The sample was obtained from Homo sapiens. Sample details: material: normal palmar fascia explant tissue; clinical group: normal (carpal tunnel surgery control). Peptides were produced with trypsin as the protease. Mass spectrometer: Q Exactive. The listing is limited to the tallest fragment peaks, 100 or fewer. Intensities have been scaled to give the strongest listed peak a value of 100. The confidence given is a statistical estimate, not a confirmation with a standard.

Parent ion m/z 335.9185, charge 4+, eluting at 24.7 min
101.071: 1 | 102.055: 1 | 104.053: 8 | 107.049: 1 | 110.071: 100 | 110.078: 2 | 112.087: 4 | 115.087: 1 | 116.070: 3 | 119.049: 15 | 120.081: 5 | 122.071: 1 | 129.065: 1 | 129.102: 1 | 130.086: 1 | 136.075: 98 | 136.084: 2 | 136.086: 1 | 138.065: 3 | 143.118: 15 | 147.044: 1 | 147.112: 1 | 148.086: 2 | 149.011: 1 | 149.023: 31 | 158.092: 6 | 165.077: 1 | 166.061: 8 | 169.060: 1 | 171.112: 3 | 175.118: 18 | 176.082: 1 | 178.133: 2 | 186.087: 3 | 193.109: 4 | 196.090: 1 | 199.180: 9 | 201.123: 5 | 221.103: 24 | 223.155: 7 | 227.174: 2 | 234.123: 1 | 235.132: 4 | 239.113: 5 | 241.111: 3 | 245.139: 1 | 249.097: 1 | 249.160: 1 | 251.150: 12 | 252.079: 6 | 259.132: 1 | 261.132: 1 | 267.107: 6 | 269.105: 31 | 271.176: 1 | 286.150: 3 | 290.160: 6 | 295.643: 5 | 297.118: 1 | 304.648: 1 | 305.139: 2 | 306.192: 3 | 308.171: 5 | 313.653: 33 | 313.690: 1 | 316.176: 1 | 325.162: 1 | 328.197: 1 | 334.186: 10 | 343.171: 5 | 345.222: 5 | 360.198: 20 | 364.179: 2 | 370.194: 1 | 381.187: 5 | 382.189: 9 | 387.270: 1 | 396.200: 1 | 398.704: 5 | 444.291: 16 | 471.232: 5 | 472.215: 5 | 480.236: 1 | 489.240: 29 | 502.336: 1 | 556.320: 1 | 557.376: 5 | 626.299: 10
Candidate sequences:
#1 MHLYGLHEGQR, firm
Mods: none
Elemental formula: C58H89N19O16S
Mass error: -0.5 ppm
Explained intensity: 68%
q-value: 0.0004
From protein: Tenascin-X (TNXB, P22105)
Organism: Homo sapiens
Matched peaks: 175.118 (y1); 360.198 (y3); 489.240 (y4); 626.299 (y5); 313.653 (y5^2); 370.194 (y6^2); 398.704 (y7^2); 480.236 (y8^2); 269.105 (b2); 382.189 (b3); 158.092 (y1-17); 286.150 (y2-17); 343.171 (y3-17); 471.232 (y4-18); 472.215 (y4-17); 304.648 (y5-18^2); 305.139 (y5-17^2); 364.179 (b3-18); 241.111 (a2); 143.118 (int GL-28); 171.112 (int GL); 186.087 (int GQ); 223.155 (int HL-28); 239.113 (int HE-28); 249.097 (int HE-18); 251.150 (int HL); 267.107 (int HE); 308.171 (int GLH); 101.071 (immonium Q); 102.055 (immonium E); 104.053 (immonium M); 110.071 (immonium H); 112.087 (immonium R-17); 136.075 (immonium Y)